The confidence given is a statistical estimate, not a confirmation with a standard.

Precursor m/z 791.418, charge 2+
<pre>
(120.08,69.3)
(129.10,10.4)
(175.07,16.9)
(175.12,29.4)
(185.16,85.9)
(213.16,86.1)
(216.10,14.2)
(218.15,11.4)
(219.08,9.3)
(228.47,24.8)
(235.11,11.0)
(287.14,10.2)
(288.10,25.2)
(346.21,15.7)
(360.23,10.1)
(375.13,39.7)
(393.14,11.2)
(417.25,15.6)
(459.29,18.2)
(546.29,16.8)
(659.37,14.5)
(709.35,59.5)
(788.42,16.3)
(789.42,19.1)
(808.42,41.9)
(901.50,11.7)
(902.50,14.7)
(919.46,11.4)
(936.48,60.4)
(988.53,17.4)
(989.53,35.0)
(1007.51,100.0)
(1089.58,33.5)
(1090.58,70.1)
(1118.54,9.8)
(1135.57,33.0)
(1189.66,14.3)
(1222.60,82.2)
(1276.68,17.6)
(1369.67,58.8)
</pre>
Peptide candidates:
1. VLFSQAQVYELER (near certain)
Modifications: none | Elemental formula: C72H112N18O22 | Theoretical neutral mass: 1580.8199 Da | Explained intensity: 64% | Backbone bonds with an ion: 10 of 12 | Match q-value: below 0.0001
Ions assigned:
120.08: immonium F
175.12: y1
185.16: a2
213.16: b2
216.10: internal SQ
235.11: internal FS
287.14: y2-NH3
360.23: b3
417.25: y3
546.29: y4
709.35: y5
808.42: y6
919.46: y7-NH3
936.48: y7
1007.51: y8
1118.54: y9-NH3
1135.57: y9
1222.60: y10
1369.67: y11
Probably co-isolated: SSMSVTSLEAELQAK (2+), giving b2 175.07, y2 218.15, y3 346.21, y4 459.29, y6 659.37, y7 788.42, y8 901.50, y9 988.53, y10 1089.58

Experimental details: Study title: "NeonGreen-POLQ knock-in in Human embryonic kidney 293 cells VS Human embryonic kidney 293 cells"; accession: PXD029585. Species: Homo sapiens. Sample conditions: strain: HEK-293T; material: nuclear extract; extract: mNeonGreen-Trap immunoprecipitation. Digestion protease: trypsin. Spectra from Orbitrap Exploris 480, fragmentation method HCD.